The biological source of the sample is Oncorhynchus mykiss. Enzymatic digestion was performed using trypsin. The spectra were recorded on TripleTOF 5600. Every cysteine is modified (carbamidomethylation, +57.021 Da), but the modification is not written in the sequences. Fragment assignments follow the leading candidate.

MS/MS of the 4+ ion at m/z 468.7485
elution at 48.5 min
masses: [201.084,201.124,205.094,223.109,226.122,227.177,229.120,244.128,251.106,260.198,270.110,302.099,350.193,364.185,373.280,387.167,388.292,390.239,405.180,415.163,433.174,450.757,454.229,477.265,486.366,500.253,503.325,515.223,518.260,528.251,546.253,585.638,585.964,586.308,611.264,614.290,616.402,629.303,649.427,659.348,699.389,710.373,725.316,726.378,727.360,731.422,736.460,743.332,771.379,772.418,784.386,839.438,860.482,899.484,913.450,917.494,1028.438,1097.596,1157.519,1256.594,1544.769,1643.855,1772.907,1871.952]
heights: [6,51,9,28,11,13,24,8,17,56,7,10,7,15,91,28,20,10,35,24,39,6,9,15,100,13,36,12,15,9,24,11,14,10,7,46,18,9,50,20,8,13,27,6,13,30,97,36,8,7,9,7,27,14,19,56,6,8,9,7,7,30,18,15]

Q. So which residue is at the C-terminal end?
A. It is lysine (K).

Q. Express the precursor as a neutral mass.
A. It comes to 1870.965 Da, via (m/z − 1.00728) × 4.

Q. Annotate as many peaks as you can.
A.
y_2	260.198
y_3	388.292
y_4	503.325
y_5	616.402
y_6	731.422
y_7	860.482
y_8	917.494
y_13	1544.769
y_14	1643.855
y_15	1772.907
b_2	229.120
b_11	1256.594
y_8-H2O	899.484
a_2	201.124
int. GED	302.099
int. ERDN	515.223

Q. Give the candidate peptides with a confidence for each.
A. VEVERDNLGEDLDKLK, secure